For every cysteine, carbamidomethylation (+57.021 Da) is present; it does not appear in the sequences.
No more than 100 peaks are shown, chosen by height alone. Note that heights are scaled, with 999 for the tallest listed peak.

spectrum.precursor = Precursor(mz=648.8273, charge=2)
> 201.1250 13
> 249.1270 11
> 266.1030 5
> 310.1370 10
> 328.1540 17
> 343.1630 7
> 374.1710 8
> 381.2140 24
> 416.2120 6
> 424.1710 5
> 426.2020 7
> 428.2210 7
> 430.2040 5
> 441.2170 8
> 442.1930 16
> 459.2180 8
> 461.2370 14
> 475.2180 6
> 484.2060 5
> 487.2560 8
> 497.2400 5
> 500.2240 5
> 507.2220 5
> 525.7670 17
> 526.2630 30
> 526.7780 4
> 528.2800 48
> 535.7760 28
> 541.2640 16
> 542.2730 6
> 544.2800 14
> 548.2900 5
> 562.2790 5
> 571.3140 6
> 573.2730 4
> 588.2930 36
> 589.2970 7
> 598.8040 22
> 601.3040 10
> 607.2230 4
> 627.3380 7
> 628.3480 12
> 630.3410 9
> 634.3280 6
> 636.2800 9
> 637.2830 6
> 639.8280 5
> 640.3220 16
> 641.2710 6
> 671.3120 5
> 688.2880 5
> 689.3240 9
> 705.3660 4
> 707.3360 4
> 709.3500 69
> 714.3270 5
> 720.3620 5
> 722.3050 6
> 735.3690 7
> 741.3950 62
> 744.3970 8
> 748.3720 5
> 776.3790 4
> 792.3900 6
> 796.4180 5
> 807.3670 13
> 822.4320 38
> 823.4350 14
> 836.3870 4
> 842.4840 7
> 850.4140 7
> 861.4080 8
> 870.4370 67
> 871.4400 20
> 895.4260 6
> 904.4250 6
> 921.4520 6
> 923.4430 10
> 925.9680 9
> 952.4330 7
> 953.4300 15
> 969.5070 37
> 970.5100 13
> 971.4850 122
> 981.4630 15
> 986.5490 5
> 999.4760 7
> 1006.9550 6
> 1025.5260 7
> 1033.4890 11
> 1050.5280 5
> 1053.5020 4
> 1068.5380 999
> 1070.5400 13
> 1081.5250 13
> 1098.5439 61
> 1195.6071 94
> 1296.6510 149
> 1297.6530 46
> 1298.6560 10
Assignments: y3 381.2140, y4 528.2800, y6 741.3950, y7 870.4370, y8 971.4850, y9 1068.5380, y9-H2O 1050.5280, y9-H2O++ 525.7670, y9-NH3++ 526.2630, a2 201.1250, precursor-H2O++ 639.8280, precursor 1296.6510, internal ENV 343.1630, internal PTEN 442.1930, internal PTENV 541.2640, y7 isotope 871.4400, precursor isotope 1297.6530, precursor 2nd isotope 1298.6560
Hits:
#1 DLPTENVFSFK: 99%
Modified residues: none
Precursor mass error: +0.2 ppm
Share of listed intensity explained: 63%
Bond coverage: 6 of 10
Protein match: Phosphate ABC transporter substrate-binding protein, PhoT family (SAMN05444388_1118, A0A1M7ESP7)
Protein positions: 173-183
Order not shown by the fragments: D1-L2, N6-V7, S9-K11

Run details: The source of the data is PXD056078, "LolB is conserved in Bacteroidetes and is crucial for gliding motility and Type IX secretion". Organism: Flavobacterium johnsoniae. Membranes pelleted by ultracentrifugation, inner membrane solubilized with N-lauroylsarcosine; FASP trypsin digestion; nanoElute2 60 min gradient, C18 25 cm column; timsTOF Pro PASEF; PEAKS label-free quantification. enzyme=trypsin. Spectra from timsTOF Pro.